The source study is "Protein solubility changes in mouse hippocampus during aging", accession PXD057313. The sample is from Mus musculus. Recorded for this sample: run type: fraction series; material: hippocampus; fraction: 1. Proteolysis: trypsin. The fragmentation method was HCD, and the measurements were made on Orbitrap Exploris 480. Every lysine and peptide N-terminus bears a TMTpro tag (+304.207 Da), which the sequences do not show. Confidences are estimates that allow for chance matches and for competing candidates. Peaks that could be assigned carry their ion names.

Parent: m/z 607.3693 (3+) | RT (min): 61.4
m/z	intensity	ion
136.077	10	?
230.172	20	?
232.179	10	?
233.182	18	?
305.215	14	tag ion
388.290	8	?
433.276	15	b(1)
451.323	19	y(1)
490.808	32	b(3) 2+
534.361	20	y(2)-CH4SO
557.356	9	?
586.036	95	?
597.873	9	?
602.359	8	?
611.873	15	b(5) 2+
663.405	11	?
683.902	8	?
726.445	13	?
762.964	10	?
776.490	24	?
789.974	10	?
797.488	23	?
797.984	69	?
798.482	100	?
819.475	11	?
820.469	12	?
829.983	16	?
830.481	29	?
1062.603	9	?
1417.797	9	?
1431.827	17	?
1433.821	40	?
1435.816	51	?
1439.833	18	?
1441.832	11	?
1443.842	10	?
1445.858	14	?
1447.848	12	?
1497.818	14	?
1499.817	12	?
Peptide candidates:
* QKDLEM[Oxidation]K | probable
Modifications: oxidation on M6
Formula: C61[13C]21H141N13[15N]6O23S
Error: +9.1 ppm
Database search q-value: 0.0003
Protein match: Growth arrest-specific protein 7 (Gas7, Q60780)
Neutral mass: 1819.086 Da